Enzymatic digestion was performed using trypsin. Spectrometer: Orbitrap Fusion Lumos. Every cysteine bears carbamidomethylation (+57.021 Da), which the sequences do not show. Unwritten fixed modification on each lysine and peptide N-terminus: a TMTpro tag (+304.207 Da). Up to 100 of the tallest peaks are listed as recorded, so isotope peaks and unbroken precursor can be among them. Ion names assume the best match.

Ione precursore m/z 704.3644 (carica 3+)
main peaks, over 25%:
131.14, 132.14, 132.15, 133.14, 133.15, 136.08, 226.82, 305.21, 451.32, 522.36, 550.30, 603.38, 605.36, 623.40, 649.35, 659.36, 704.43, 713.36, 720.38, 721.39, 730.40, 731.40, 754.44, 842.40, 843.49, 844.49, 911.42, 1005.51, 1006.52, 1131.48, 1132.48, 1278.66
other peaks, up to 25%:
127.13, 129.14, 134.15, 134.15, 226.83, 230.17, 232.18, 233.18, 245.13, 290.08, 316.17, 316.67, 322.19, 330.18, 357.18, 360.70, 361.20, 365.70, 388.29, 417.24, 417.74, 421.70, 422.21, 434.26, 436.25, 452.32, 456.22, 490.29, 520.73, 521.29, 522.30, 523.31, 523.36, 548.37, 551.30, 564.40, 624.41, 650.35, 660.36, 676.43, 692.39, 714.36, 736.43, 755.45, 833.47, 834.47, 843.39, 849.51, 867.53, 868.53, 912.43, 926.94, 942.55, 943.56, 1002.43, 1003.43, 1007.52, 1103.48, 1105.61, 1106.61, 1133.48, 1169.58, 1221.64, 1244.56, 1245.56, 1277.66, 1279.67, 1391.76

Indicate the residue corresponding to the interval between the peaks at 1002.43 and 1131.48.
Between the peaks lies a gap of 129.05, matching glutamate (E), for which the residue mass is 129.04.

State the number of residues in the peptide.
Residue count: 12.

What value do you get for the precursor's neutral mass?
Computed: 2110.071 Da. Method: (m/z − 1.00728) × 3.

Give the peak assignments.
127.13 is tag reporter, 129.14 is tag reporter, 131.14 is tag reporter, 132.14 is tag reporter, 132.15 is tag reporter, 133.14 is tag reporter, 133.15 is tag reporter, 134.15 is tag reporter, 134.15 is tag reporter, 136.08 is immonium Y, 305.21 is whole tag, 436.25 is b1, 451.32 is y1, 452.32 is y1+i, 522.30 is a2, 522.36 is y2, 523.31 is a2+i, 523.36 is y2+i, 550.30 is b2, 551.30 is b2+i, 623.40 is y3, 624.41 is y3+i, 713.36 is b3, 714.36 is b3+i, 736.43 is y4-H2O, 754.44 is y4, 755.45 is y4+i, 842.40 is b4, 849.51 is y5-H2O, 867.53 is y5, 868.53 is y5+i, 1002.43 is b5, 1003.43 is b5+i, 1103.48 is a6, 1131.48 is b6, 1132.48 is b6+i, 1133.48 is b6+2i, 1244.56 is b7, 1245.56 is b7+i

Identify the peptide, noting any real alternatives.
MNYECEILMTAK, very strong, 99%
Probable second peptide in the scan: ESQAIGDYVLAHAYLR/3 at m/z 704.05, with 521.29 is b2, 649.35 is b3, 659.36 is y5, 720.38 is b4, 730.40 is y6, 833.47 is b5, 843.49 is y7, 942.55 is y8, 1005.51 is b7, 1105.61 is y9, 1277.66 is y11